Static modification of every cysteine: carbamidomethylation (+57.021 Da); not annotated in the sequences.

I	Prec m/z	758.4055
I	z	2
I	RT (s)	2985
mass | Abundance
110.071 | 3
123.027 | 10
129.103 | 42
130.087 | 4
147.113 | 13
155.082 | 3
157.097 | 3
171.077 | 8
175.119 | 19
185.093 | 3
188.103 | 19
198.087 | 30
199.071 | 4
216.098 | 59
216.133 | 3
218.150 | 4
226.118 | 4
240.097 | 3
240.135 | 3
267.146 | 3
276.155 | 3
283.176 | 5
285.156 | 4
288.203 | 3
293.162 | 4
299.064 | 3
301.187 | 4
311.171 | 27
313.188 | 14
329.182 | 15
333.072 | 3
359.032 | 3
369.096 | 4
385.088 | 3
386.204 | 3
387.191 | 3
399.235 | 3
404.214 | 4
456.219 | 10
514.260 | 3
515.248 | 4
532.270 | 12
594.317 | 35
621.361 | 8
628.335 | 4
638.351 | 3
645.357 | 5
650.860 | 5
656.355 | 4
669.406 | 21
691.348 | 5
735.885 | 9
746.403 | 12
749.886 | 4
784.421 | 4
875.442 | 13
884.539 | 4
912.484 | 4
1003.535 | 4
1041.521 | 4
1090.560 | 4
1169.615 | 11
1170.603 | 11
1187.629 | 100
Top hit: NTLPSKETIQQEK - 99%
Mods: none
Precursor error: +1.6 ppm
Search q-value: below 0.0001
Neutral mass: 1514.796 Da
Residues the ladder does not order: N1-T2, P4-S5
Peak labels: 129.103: y1-H2O; 130.087: y1-NH3; 147.113: y1; 157.097: int(PS-CO); 185.093: int(PS); 188.103: a2; 198.087: b2-H2O; 199.071: b2-NH3; 216.098: b2; 216.133: int(SK); 276.155: y2; 301.187: a3; 311.171: b3-H2O; 313.188: int(PSK); 329.182: b3; 386.204: y3-H2O; 387.191: y3-NH3; 404.214: y3; 514.260: y4-H2O; 515.248: y4-NH3; 532.270: y4; 594.317: y10²⁺; 628.335: y5-NH3; 645.357: y5; 650.860: y11²⁺; 746.403: y6; 749.886: precursor-NH3²⁺; 875.442: y7; 1003.535: y8; 1169.615: y10-H2O; 1170.603: y10-NH3; 1187.629: y10

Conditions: Organisms in this study: Macaca mulatta and Rattus norvegicus. Recorded for this sample: material: dorsolateral prefrontal cortex; time: 19.5 years of age; age group: aged, low tau phosphorylation; extract: heat-stable fraction, total lysate (unenriched). Digestion of the proteins employed trypsin. Note that the instrument was Q Exactive.